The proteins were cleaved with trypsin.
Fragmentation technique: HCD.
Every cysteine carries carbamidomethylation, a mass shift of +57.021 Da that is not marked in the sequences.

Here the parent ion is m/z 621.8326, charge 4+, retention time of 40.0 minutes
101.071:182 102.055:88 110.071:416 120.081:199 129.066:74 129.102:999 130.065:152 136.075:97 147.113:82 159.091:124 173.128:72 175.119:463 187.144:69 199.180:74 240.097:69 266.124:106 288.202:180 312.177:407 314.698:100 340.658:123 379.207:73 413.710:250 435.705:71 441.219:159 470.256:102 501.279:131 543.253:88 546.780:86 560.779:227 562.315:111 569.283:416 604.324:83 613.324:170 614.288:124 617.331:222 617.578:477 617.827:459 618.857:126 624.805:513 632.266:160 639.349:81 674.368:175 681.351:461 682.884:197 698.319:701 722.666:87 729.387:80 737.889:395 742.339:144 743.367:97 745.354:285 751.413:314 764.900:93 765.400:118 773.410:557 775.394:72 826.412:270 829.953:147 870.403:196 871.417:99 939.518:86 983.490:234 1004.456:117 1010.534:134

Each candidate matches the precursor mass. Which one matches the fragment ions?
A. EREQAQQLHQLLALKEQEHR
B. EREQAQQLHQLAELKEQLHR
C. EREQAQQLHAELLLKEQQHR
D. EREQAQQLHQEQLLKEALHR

Candidate A. For the b and y ions, the match counts are 27 for A, 16 for B, 12 for C and 14 for D.

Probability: 0.99
Peak identities:
Imm-Q: 101.071
a1: 102.055
Imm-H: 110.071
y1: 175.119
int(HQ): 266.124
y2: 312.177
y5-H2O²⁺: 340.658
int(QLH): 379.207
y6²⁺: 413.710
b7²⁺: 435.705
y3: 441.219
y7²⁺: 470.256
y12³⁺: 501.279
b4: 543.253
b9²⁺: 560.779
y9²⁺: 562.315
y4: 569.283
b5: 614.288
parent-H2O⁴⁺: 617.331
parent-NH3⁴⁺: 617.578
parent-NH3⁴⁺ M+1: 617.827
y10²⁺: 618.857
b10²⁺: 624.805
b16³⁺: 639.349
y11-NH3²⁺: 674.368
b11²⁺: 681.351
y11²⁺: 682.884
y5: 698.319
b12²⁺: 737.889
b6: 742.339
y12²⁺: 751.413
b13-NH3²⁺: 764.900
b13-NH3²⁺ M+1: 765.400
b13²⁺: 773.410
y6: 826.412
b14²⁺: 829.953
b7: 870.403
b8: 983.490
y8: 1010.534